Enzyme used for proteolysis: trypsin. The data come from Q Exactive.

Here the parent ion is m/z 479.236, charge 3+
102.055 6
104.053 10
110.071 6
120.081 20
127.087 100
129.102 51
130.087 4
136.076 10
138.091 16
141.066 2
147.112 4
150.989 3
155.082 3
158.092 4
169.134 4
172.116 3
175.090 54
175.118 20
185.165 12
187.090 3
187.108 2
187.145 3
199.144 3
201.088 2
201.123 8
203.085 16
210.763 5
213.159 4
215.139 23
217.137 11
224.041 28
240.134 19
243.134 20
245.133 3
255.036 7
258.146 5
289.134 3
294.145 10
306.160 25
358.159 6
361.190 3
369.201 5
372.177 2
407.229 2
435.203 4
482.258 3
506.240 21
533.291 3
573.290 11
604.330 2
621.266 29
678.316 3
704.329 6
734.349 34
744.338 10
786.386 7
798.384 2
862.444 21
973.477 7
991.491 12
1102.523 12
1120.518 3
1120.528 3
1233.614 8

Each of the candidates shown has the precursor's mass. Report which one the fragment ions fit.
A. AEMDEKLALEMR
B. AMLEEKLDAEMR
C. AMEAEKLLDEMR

Candidate B: AMLEEKLDAEMR.

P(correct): 99%
Assignments:
E immonium 102.055
M immonium 104.053
y(1)-NH3 158.092
a(2) 175.090
y(1) 175.118
b(2) 203.085
y(2)-NH3 289.134
y(2) 306.160
int LEE 372.177
y(3) 435.203
y(4) 506.240
y(5) 621.266
y(6) 734.349
y(7) 862.444
y(8)-H2O 973.477
y(8) 991.491
y(9)-H2O 1102.523
y(9) 1120.528
y(10) 1233.614